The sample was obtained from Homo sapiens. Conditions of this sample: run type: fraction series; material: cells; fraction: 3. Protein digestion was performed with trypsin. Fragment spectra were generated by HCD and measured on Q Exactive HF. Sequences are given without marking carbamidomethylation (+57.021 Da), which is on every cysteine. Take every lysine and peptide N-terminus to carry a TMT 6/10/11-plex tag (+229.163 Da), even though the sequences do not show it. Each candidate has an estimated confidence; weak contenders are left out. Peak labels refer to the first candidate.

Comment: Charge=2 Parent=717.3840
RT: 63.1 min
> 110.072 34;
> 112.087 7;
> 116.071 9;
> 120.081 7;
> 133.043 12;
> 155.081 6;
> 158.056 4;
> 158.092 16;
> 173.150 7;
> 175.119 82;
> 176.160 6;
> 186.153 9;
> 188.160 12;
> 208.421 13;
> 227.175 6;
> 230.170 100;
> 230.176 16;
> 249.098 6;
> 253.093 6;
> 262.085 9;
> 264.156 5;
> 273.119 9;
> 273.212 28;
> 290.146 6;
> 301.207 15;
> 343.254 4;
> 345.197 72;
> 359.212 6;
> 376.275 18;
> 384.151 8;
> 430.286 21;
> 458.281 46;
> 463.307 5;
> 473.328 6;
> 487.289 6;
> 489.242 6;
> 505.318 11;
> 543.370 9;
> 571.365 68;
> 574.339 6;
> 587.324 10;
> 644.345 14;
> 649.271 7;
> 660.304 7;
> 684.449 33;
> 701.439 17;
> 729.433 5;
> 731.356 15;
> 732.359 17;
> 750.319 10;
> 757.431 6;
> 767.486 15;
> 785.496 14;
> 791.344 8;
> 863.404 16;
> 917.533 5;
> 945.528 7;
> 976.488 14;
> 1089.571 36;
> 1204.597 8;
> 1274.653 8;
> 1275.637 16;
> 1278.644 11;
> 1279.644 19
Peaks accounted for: 175.119 (y1 +R); 290.146 (y2 +D); 489.242 (y4 +AQ); 649.271 (y5 +C); 750.319 (y6 +T); 863.404 (y7 +L); 976.488 (y8 +L); 1089.571 (y9 +L); 345.197 (b1 +D); 458.281 (b2 +L); 571.365 (b3 +L); 684.449 (b4 +L); 785.496 (b5 +T); 945.528 (b6 +C); 158.092 (y1-NH3); 273.119 (y2-NH3); 767.486 (b5-H2O); 430.286 (a2); 543.370 (a3); 917.533 (a6); 227.175 (int(LL)); 262.085 (int(TC)); 112.087 (imm. R-NH3); 133.043 (imm. C(cam)); 230.170 (cleaved tag)
Ranking:
  DLLLTCAQDR (prob. 99%)
Chemical formula: C57[13C]4H105N16[15N]O20S
Share of listed intensity explained: 60%
Bonds covered: 8 of 9
Source protein: Echinoderm microtubule-associated protein-like 4 (EML4, Q9HC35)
Location: 605-614
Organism: Homo sapiens
Residues whose order the peaks leave open: A7-Q8